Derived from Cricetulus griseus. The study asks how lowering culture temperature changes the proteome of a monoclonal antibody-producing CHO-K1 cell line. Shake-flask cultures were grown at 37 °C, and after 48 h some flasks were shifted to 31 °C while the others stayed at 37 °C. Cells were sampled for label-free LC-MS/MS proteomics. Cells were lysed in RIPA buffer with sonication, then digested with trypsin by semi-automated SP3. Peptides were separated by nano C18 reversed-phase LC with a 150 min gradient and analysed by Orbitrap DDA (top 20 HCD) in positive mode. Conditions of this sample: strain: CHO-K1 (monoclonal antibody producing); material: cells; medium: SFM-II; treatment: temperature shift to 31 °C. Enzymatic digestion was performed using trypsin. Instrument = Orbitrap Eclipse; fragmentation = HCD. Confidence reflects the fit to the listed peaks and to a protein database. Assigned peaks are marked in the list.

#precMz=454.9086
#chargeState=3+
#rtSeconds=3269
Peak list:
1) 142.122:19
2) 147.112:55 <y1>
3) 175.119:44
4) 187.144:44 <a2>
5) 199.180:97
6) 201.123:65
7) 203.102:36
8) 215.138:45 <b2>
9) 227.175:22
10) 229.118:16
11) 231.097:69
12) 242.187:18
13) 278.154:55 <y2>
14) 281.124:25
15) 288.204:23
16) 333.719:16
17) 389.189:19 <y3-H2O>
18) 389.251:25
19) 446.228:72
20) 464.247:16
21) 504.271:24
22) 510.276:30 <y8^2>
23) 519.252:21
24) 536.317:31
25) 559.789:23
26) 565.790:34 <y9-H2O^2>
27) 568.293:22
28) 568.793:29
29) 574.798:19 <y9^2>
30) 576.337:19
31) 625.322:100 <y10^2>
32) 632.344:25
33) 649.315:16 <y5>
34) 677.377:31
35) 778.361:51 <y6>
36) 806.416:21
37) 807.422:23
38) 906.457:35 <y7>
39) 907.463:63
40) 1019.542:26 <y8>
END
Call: ITELKEEIEMK, 0.99
PTMs: none; Intensity explained: 37%; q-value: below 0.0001; Source protein: Prefoldin subunit 4 (Pfdn4, A0A8C2LU07); Position in protein: 33-43